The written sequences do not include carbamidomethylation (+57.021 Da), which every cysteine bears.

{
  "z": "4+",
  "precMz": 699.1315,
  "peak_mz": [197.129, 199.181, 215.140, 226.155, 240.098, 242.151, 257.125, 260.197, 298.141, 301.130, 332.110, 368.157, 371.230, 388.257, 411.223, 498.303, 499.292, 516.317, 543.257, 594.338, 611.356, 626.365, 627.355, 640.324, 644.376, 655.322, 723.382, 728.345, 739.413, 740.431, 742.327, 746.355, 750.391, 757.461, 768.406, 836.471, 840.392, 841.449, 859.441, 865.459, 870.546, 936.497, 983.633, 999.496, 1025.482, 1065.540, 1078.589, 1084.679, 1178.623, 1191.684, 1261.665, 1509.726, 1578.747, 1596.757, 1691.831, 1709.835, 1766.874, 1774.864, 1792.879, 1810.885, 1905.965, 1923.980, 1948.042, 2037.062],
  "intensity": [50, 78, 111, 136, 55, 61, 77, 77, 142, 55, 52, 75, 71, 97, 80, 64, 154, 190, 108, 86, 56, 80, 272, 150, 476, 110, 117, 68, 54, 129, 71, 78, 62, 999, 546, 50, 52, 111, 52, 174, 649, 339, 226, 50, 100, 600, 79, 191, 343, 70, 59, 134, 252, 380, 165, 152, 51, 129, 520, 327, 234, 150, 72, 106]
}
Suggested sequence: KPHYELPAELTDDSLTLLLQQQLK
Conf.: 0.99
PTMs: none
Precursor error: +0.3 ppm
Backbone bonds with an ion: 17 of 23
Protein match: ATPase RavA (ravA, A0A7H8UB54)
Position in protein: 348-371
Taxon: Enterobacter cloacae
Order not shown by the fragments: K1-P2, H3-E5, T11-D13, L23-K24
Annotated peaks: 757.461 y6+, 870.546 y7+, 1065.540 b9+, 768.406 b6+, 1792.879 b16-H2O+, 644.376 y5+, 1596.757 b14+, 1178.623 b10+, 936.497 b8+, 1810.885 b16+, 627.355 y5-NH3+, 1578.747 b14-H2O+, 1905.965 b17-H2O+, 983.633 y8+, 1084.679 y9+, 516.317 y4+, 865.459 b7+, 1691.831 b15-H2O+, 499.292 y4-NH3+, 1709.835 b15+, 1923.980 b17+, 298.141 internal PAE, 226.155 b2+, 1509.726 b13+, 740.431 y6-NH3+, 215.140 internal LT, 655.322 b5+, 543.257 internal HYEL, 2037.062 b18+, 388.257 y3+, 411.223 internal ELPA, 746.355 b13-H2O++, 257.125 internal QQ, 260.197 y2+, 371.230 y3-NH3+, 498.303 y4-H2O+, 750.391 b6-H2O+, 242.151 internal LQ, 1261.665 b11-H2O+, 301.130 internal HY, 332.110 internal TDD, 197.129 internal LT-H2O

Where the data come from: Species: Enterobacter cloacae. Recorded for this sample: strain: ATCC 23355; material: cell lysate; extract: streptavidin enrichment of click-labelled proteins. The protein sample was treated with trypsin for digestion. The spectra were recorded on Q Exactive Plus. Charge deconvolution was applied to those fragments whose charge was readable.